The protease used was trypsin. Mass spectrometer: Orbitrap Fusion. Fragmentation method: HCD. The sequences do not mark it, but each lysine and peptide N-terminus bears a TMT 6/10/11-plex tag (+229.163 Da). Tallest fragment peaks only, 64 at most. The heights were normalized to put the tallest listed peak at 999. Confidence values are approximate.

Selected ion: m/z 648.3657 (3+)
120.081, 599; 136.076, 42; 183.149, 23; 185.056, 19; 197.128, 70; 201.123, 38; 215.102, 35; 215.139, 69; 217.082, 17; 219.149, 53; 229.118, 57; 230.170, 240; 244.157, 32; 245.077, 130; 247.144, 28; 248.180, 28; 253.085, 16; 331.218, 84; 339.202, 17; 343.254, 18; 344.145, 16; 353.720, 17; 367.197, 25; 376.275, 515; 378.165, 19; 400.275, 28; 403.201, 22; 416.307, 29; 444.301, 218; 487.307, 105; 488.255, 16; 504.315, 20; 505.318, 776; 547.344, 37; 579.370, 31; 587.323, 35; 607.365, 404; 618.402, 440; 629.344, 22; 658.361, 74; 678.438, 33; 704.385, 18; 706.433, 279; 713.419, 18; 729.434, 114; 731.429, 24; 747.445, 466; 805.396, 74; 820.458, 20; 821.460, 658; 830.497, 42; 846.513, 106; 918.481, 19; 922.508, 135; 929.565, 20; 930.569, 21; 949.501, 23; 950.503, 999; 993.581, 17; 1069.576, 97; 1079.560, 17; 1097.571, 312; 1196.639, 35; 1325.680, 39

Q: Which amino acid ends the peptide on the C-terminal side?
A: It is lysine (K).

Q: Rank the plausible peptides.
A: TIYVDEFVEIEK
How sure: 0.99
Also possible: n/a

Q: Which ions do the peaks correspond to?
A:
ion	m/z
imm. F	120.081
imm. Y	136.076
VE-CO internal	201.123
VD internal	215.102
DE-CO internal	217.082
FV-CO internal	219.149
VE internal	229.118
whole tag	230.170
y2-H2O^2	244.157
DE internal	245.077
FV internal	247.144
b1	331.218
VDE internal	344.145
y1	376.275
YVD internal	378.165
a2	416.307
b2	444.301
y2-H2O	487.307
y2	505.318
a3	579.370
b3	607.365
y3	618.402
a4	678.438
b4	706.433
y4-H2O	729.434
y4	747.445
b5	821.460
y5	846.513
a6	922.508
b6	950.503
y6	993.581
a7	1069.576
b7-H2O	1079.560
b7	1097.571
b8	1196.639
b9	1325.680

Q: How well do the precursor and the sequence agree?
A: Theoretical m/z 648.3641; mass error +2.5 ppm.

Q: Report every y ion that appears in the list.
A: y1, y2, y3, y4, y5 and y6.

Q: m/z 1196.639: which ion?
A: What appears at m/z 1196.639 is b8, namely the first 8 residues (TIYVDEFV), charge 1+.